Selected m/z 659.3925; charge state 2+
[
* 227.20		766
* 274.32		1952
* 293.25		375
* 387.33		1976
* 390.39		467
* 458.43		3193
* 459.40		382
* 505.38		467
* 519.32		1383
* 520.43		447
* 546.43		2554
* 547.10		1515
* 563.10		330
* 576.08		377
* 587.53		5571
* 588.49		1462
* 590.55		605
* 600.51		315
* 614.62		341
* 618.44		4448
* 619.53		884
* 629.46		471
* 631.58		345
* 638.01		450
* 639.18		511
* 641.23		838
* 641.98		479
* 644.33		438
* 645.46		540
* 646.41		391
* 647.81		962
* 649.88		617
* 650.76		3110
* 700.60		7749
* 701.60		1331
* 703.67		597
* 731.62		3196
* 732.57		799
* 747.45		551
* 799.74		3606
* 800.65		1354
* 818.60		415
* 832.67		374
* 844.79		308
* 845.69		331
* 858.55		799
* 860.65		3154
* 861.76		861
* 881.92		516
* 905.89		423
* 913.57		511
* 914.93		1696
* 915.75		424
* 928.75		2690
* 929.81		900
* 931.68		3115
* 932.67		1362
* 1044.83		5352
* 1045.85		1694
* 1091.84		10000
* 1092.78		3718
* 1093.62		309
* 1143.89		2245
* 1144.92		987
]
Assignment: LIYEVLEALVR
Est. probability: 0.99
Other candidates: none found
Modifications: none
Formula: C62H104N14O17
Monoisotopic mass: 1316.7704 Da
Mass error: +0.0 ppm
Source protein: heme oxygenase (biliverdin-producing) (HO-1, D8RPQ1)
Location: 84-94
Organism: Selaginella moellendorffii
Neutral mass: 1316.770 Da
Stretches of unproven order: none
Identified fragments: y2 at 274.32, y3 at 387.33, y4 at 458.43, y5 at 587.53, y6 at 700.60, y7 at 799.74, y8 at 928.75, y9 at 1091.84, y9++ at 546.43, b2 at 227.20, b3 at 390.39, b4 at 519.32, b5 at 618.44, b6 at 731.62, b7 at 860.65, b8 at 931.68, b9 at 1044.83, b10 at 1143.89, b5-H2O at 600.51, b8-H2O at 913.57, a5 at 590.55, a6 at 703.67, a7 at 832.67, parent-H2O++ at 650.76, y4 iso1 at 459.40, b4 iso1 at 520.43, y5 iso1 at 588.49, b5 iso1 at 619.53, y6 iso1 at 701.60, b6 iso1 at 732.57, y7 iso1 at 800.65, b7 iso1 at 861.76, y8 iso1 at 929.81, b8 iso1 at 932.67, b9 iso1 at 1045.85, y9 iso1 at 1092.78, b10 iso1 at 1144.92

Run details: organism=Selaginella moellendorffii. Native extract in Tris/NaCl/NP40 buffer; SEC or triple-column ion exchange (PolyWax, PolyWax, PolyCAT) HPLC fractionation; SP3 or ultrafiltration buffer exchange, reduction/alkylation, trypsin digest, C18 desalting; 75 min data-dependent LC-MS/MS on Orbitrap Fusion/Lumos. Conditions of this sample: run type: fraction series; material: green tissue; extract: native protein extract, size exclusion chromatography; fraction: SEC fraction 23. Digest: trypsin. Instrument | Orbitrap Fusion Lumos. Low-resolution MS/MS; allow 0.5 m/z on fragment masses.